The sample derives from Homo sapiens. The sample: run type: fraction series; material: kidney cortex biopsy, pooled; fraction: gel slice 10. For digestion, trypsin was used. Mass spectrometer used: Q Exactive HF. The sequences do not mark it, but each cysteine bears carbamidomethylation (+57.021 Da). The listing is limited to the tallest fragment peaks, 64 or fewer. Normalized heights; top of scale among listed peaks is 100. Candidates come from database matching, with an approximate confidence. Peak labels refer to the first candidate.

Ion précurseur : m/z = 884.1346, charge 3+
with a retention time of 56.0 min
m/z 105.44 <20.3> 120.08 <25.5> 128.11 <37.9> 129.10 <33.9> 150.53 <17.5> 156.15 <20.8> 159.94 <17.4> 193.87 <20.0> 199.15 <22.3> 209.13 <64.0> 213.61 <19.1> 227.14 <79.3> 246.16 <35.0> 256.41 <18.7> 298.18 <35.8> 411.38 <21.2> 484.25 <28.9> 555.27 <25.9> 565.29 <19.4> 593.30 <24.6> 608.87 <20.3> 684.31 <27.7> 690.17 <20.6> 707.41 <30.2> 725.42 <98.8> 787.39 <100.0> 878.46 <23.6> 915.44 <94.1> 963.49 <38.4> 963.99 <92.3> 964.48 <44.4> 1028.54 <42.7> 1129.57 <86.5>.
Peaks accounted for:
246.16	y2
593.30	y5
787.39	y7
915.44	y8
1028.54	y9
1129.57	y10
565.29	y10 2+
963.49	y17 2+
227.14	b2
298.18	b3
484.25	b5
725.42	b7
209.13	b2-H2O
707.41	b7-H2O
128.11	a1
199.15	a2
878.46	parent-NH3 3+
120.08	imm F
Suggested sequence: (+42.01)-IAAGEKIPLSQEEITLQGHAFEAR
Estimated confidence: weak
Measured neutral mass: 2649.382 Da